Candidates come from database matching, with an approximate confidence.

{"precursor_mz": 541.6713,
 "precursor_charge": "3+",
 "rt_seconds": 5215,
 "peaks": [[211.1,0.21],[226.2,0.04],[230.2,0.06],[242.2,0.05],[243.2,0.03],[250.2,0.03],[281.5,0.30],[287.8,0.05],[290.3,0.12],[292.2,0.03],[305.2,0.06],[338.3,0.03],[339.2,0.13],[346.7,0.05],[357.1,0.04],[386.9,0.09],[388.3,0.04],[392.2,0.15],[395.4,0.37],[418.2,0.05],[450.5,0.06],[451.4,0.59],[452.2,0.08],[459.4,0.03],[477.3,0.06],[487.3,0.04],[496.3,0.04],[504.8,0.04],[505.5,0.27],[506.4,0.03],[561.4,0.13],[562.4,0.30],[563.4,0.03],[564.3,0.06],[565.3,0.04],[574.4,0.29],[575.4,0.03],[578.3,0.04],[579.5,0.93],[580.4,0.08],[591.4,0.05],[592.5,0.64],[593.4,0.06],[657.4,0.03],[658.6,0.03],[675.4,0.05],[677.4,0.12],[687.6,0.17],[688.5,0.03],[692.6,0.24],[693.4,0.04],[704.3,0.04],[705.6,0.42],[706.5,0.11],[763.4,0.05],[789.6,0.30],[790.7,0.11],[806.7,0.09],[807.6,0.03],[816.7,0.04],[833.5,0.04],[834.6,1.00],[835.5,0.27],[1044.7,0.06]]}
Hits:
1. [+304.2071]-SISLEPLQK[+304.2071] | 99%
Mods: a TMTpro tag on the N-terminus and a TMTpro tag on K9
Theoretical neutral mass: 1621.9900 Da
Matched intensity: 76%
From protein: Ribosomal biogenesis factor (RBIS, Q8N0T1)
Residues: 67-75
Taxon: Homo sapiens
Assignments: {"290.3": "y2(2+)", "392.2": "b1", "395.4": "y4(2+)", "451.4": "y1", "452.2": "y1 iso1", "477.3": "a2", "505.5": "b2", "506.4": "b2 iso1", "561.4": "y2-H2O", "562.4": "y2-NH3", "563.4": "y2-NH3 iso1", "574.4": "b3-H2O", "575.4": "b3-H2O iso1", "579.5": "y2", "580.4": "y2 iso1", "592.5": "b3", "593.4": "b3 iso1", "687.6": "b4-H2O", "688.5": "b4-H2O iso1", "692.6": "y3", "693.4": "y3 iso1", "705.6": "b4", "706.5": "b4 iso1", "789.6": "y4", "790.7": "y4 iso1", "834.6": "b5", "835.5": "b5 iso1", "1044.7": "b7"}

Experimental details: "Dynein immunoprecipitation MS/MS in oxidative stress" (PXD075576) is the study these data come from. Organism of origin: Homo sapiens. The proteins had been digested by trypsin. Instrument: Orbitrap Eclipse, HCD. Fragment tolerance: 0.5 m/z.